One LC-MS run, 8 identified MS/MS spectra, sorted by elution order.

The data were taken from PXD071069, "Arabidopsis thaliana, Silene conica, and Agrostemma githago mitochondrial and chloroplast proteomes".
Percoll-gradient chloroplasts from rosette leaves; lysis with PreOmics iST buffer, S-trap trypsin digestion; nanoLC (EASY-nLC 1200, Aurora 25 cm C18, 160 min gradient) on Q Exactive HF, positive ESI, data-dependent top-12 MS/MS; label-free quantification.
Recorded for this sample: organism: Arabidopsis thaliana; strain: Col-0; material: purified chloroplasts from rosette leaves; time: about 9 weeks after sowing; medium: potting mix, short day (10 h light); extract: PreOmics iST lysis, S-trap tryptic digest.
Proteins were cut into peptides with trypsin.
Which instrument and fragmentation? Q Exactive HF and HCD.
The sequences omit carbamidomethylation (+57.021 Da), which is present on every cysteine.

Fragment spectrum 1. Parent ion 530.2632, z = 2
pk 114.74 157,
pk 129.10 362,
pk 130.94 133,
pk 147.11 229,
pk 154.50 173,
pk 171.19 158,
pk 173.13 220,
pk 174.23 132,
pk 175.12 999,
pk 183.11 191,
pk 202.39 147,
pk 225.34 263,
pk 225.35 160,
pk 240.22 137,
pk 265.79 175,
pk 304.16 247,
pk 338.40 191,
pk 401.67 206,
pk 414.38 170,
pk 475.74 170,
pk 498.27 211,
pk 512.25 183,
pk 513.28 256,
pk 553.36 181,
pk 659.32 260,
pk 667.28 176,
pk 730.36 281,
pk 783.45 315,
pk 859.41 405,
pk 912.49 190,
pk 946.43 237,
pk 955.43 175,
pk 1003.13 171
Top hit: LSEANQQNR (prob. 0.99)
PTMs: none
Cleavages seen: 5 of 8
Peak annotations: y1 at 175.12, y5 at 659.32, y6 at 730.36, y7 at 859.41, y8 at 946.43, b2-H2O at 183.11, a2 at 173.13

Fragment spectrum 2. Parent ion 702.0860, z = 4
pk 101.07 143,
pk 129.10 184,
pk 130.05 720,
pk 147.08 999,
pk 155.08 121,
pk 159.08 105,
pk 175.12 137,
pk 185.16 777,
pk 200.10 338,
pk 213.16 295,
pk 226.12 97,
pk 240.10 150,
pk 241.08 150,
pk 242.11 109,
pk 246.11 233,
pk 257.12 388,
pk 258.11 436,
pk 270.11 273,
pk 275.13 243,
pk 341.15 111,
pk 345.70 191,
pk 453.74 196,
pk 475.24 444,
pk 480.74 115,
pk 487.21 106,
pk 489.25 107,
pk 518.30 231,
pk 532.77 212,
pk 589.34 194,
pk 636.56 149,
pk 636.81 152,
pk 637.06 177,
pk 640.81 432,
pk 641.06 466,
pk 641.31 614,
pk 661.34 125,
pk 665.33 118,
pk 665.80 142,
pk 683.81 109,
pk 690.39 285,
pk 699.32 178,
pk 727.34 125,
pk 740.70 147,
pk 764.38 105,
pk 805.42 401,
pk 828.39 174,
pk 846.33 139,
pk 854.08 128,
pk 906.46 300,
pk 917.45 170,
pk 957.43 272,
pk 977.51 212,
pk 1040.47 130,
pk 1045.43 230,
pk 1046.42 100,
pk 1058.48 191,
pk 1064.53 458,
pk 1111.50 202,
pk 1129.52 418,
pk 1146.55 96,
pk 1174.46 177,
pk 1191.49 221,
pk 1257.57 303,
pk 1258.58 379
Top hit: SGTPGDASGNKPQTDATGVSATDTASQKR (prob. 0.90)
PTMs: none
Cleavages seen: 13 of 28
Peak annotations: y1 at 175.12, y4 at 518.30, y5 at 589.34, y6 at 690.39, y6^2 at 345.70, y7 at 805.42, y8 at 906.46, y8^2 at 453.74, y9 at 977.51, y9^2 at 489.25, y10 at 1064.53, y10^2 at 532.77, y13^2 at 661.34, y18^2 at 917.45, y22^3 at 740.70, y23^3 at 764.38, y26^3 at 854.08, y26^4 at 640.81, b3 at 246.11, b23^2 at 1058.48, y9-NH3^2 at 480.74, internal-PGD at 270.11, internal-PGDA at 341.15, imm(Q) at 101.07, y26^4+i at 641.06, y26^4+2i at 641.31

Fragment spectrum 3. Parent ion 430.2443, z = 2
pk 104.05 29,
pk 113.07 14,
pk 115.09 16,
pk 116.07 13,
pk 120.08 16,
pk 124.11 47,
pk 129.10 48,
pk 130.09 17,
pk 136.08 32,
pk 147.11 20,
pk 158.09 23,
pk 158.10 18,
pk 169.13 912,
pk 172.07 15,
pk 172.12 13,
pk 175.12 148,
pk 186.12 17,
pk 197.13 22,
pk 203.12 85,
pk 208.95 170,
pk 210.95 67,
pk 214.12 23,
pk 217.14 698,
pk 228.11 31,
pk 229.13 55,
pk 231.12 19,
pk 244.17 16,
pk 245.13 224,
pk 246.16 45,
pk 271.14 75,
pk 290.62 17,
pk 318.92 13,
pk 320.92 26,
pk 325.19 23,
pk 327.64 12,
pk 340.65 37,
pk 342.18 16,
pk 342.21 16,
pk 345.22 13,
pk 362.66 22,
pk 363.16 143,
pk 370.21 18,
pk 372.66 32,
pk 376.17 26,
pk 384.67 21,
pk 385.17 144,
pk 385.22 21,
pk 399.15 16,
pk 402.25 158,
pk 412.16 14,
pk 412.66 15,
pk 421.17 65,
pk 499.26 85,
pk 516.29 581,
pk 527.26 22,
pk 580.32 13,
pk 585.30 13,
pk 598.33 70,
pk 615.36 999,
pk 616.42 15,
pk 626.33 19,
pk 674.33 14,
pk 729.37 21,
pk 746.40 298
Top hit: LMVNGVAR (prob. 0.99)
PTMs: none
Cleavages seen: 7 of 7
Peak annotations: y1 at 175.12, y2 at 246.16, y3 at 345.22, y4 at 402.25, y5 at 516.29, y6 at 615.36, y7 at 746.40, b2 at 245.13, y1-NH3 at 158.09, y2-NH3 at 229.13, y4-NH3 at 385.22, y5-NH3 at 499.26, y6-NH3 at 598.33, y7-NH3 at 729.37, a2 at 217.14, internal-NG at 172.07, internal-VN-CO at 186.12, internal-MV-CO at 203.12, internal-VN at 214.12, internal-MV at 231.12, internal-VNG at 271.14, internal-NGVA at 342.18, internal-VNGV at 370.21, imm(M) at 104.05

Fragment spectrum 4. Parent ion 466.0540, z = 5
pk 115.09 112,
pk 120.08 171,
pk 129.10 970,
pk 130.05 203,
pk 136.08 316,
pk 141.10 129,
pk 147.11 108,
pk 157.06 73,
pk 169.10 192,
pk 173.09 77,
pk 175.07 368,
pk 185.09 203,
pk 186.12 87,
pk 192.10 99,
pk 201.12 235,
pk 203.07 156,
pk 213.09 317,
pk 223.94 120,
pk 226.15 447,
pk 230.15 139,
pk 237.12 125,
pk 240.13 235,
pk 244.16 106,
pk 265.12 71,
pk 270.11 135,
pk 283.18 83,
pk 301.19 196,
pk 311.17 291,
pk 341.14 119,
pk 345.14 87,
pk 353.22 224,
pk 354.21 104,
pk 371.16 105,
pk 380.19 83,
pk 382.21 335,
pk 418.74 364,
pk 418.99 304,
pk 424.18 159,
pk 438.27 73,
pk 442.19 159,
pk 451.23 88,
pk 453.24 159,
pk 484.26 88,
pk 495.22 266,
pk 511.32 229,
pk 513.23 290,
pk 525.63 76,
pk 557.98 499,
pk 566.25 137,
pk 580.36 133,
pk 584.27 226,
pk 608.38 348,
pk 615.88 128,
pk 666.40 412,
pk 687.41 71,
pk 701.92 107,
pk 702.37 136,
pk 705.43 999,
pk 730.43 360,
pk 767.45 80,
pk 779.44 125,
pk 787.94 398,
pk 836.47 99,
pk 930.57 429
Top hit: DSPAAAAAPDGATATKPKPPPIGPK (prob. 0.99)
PTMs: none
Cleavages seen: 19 of 24
Peak annotations: y1 at 147.11, y2 at 244.16, y3 at 301.19, y5 at 511.32, y6 at 608.38, y7 at 705.43, y7^2 at 353.22, y9 at 930.57, y11^2 at 580.36, y12^2 at 615.88, y13^2 at 666.40, y14^2 at 701.92, y15^2 at 730.43, y16^2 at 787.94, y16^3 at 525.63, y17^2 at 836.47, y17^3 at 557.98, b2 at 203.07, b4 at 371.16, b5 at 442.19, b6 at 513.23, b7 at 584.27, y1-H2O at 129.10, y2-H2O at 226.15, y3-H2O at 283.18, b5-H2O at 424.18, b6-H2O at 495.22, b7-H2O at 566.25, a2 at 175.07, internal-PA-CO at 141.10, internal-PA at 169.10, internal-AT at 173.09, internal-SP at 185.09, internal-PD at 213.09, internal-TK at 230.15, internal-PAA at 240.13, internal-PDG at 270.11, internal-PAAA at 311.17, internal-APDG at 341.14, internal-DGAT at 345.14, internal-PAAAA at 382.21, internal-PAAAAA at 453.24

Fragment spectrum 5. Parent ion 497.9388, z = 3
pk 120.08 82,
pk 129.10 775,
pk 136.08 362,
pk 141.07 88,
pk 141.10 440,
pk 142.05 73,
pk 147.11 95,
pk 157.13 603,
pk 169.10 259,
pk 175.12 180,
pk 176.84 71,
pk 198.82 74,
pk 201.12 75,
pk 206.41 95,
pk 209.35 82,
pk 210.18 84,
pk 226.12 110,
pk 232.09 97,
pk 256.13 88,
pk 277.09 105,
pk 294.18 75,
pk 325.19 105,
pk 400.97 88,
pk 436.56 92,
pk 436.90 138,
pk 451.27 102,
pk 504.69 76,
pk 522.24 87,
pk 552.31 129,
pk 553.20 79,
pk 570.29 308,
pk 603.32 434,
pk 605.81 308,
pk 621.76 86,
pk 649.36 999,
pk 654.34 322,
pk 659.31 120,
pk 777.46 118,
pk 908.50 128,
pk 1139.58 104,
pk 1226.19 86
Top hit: AIPASGSMKPTYIR (prob. 0.99)
PTMs: none
Cleavages seen: 9 of 13
Peak annotations: y1 at 175.12, y3 at 451.27, y4 at 552.31, y5 at 649.36, y5^2 at 325.19, y6 at 777.46, y7 at 908.50, y10 at 1139.58, y10^2 at 570.29, y11^2 at 605.81, y12^2 at 654.34, y12^3 at 436.56, a2 at 157.13, internal-PA-CO at 141.10, internal-PA at 169.10, internal-SGS at 232.09, internal-PAS at 256.13, imm(Y) at 136.08, y12^3+i at 436.90

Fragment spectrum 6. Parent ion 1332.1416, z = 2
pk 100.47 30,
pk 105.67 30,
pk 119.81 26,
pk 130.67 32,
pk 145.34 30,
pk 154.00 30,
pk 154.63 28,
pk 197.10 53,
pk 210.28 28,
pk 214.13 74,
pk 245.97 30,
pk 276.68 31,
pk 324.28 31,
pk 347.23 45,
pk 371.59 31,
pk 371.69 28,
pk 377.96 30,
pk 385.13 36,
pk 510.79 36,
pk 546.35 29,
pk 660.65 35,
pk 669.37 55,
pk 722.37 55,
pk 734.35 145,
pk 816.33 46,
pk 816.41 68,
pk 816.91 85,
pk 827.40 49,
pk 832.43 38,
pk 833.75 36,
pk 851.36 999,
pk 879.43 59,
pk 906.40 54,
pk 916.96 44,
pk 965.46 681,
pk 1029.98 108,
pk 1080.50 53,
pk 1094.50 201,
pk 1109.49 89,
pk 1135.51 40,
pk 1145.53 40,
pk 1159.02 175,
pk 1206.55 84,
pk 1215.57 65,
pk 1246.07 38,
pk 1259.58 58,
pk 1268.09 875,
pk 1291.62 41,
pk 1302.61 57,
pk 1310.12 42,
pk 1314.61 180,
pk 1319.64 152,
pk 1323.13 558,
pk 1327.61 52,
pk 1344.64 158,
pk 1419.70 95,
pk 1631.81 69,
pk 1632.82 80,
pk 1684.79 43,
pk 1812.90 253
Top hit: GRGGSTGYDNAVALPAGGRGDEEELSK (prob. 0.90)
PTMs: none
Cleavages seen: 11 of 26
Peak annotations: y3 at 347.23, y6 at 734.35, y8 at 906.40, y13 at 1344.64, y18 at 1812.90, b2 at 214.13, b9 at 851.36, b12 at 1135.51, b13 at 1206.55, b14 at 1319.64, b19^2 at 879.43, b21^2 at 965.46, b22^2 at 1029.98, b23^2 at 1094.50, b24^2 at 1159.02, b25^2 at 1215.57, y13-NH3 at 1327.61, b2-NH3 at 197.10, b14-NH3 at 1302.61, parent-H2O^2 at 1323.13

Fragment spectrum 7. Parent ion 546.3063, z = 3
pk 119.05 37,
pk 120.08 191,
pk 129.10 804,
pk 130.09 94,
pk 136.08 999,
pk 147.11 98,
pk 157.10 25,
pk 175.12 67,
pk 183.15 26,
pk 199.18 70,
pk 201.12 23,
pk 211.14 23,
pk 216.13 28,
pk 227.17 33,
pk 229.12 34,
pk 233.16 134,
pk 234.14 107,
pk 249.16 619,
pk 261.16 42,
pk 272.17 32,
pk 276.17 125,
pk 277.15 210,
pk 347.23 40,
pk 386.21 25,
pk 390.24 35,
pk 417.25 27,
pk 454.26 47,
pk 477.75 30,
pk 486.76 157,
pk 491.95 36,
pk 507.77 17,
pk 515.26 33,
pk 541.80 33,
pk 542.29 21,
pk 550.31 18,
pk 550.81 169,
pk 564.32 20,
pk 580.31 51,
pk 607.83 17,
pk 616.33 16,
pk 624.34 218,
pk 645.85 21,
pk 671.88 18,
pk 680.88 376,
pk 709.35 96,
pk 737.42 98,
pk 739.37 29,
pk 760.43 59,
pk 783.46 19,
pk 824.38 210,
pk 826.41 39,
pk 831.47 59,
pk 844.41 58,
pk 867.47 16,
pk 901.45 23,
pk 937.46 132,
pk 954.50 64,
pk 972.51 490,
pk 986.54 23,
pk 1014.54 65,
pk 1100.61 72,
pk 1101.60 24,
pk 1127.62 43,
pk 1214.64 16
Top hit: YLLFKPDRQELSK (prob. 0.99)
PTMs: none
Cleavages seen: 9 of 12
Source protein: Protein CURVATURE THYLAKOID 1C, chloroplastic (CURT1C, Q9M812)
Peak annotations: y1 at 147.11, y2 at 234.14, y3 at 347.23, y6 at 760.43, y8 at 972.51, y8^2 at 486.76, y9 at 1100.61, y9^2 at 550.81, y10^2 at 624.34, y11^2 at 680.88, y11^3 at 454.26, y12^2 at 737.42, y12^3 at 491.95, b2 at 277.15, b3 at 390.24, b10^2 at 645.85, y1-H2O at 129.10, y1-NH3 at 130.09, y2-H2O at 216.13, y8-H2O at 954.50, y8-H2O^2 at 477.75, y9-H2O^2 at 541.80, y9-NH3^2 at 542.29, y11-H2O^2 at 671.88, a2 at 249.16, internal-LL-CO at 199.18, internal-LS at 201.12, internal-LL at 227.17, internal-LF-CO at 233.16, internal-LF at 261.16, internal-FK at 276.17, internal-PDRQEL at 739.37, imm(F) at 120.08, imm(Y) at 136.08

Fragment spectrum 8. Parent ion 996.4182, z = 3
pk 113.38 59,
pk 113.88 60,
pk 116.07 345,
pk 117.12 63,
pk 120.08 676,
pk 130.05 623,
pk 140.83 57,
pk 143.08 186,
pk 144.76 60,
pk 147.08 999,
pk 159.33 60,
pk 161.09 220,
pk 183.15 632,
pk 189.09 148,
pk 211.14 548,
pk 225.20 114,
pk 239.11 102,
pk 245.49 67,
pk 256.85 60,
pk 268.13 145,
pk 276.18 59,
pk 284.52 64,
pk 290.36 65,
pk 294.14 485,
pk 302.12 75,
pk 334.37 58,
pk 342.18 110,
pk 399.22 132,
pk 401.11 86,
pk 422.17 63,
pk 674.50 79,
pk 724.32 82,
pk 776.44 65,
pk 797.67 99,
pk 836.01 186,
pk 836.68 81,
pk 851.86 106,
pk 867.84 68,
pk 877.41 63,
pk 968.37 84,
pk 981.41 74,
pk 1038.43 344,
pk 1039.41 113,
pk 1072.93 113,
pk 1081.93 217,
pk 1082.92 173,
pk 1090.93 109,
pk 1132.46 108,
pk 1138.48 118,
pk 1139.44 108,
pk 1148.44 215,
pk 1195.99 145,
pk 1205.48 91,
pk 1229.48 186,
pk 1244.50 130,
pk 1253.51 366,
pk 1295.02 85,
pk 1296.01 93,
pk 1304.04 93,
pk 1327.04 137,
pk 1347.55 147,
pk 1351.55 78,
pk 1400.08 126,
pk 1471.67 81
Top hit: STPLMSSSSSSASHREEEEEDSLDDFQ (prob. 0.90)
PTMs: none
Cleavages seen: 8 of 26
Peak annotations: y1 at 147.08, y2 at 294.14, y6 at 724.32, y8 at 968.37, y22^2 at 1229.48, y23^2 at 1295.02, y24^2 at 1351.55, y25^2 at 1400.08, b2 at 189.09, b4 at 399.22, b21^2 at 1132.46, b25^2 at 1347.55, y1-NH3 at 130.05, b3-H2O at 268.13, a2 at 161.09, internal-PL-CO at 183.15, internal-PL at 211.14, internal-PLM at 342.18, imm(F) at 120.08